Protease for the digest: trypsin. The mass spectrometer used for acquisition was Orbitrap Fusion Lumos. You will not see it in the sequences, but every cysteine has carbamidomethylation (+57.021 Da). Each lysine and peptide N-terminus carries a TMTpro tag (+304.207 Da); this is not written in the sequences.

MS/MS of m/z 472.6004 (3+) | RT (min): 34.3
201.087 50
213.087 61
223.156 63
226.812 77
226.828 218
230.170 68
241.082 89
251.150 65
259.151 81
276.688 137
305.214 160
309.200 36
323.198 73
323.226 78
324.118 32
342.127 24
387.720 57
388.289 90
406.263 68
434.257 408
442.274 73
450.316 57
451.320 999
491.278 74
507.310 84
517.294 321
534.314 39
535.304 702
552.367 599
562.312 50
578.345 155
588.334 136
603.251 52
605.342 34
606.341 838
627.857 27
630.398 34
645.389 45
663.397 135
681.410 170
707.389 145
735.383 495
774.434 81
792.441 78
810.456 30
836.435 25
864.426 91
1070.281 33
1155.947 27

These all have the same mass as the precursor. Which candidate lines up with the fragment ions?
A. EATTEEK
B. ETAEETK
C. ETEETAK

B, that is, ETAEETK. b and y ions that find a matching peak: 6 for A, 10 for B and 3 for C.

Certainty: confident
Fragment annotation:
  451.320 y1
  552.367 y2
  276.688 y2++
  681.410 y3
  810.456 y4
  434.257 b1
  535.304 b2
  606.341 b3
  735.383 b4
  864.426 b5
  663.397 y3-H2O
  792.441 y4-H2O
  517.294 b2-H2O
  588.334 b3-H2O
  406.263 a1
  507.310 a2
  578.345 a3
  707.389 a4
  836.435 a5
  201.087 internal AE
  305.214 whole tag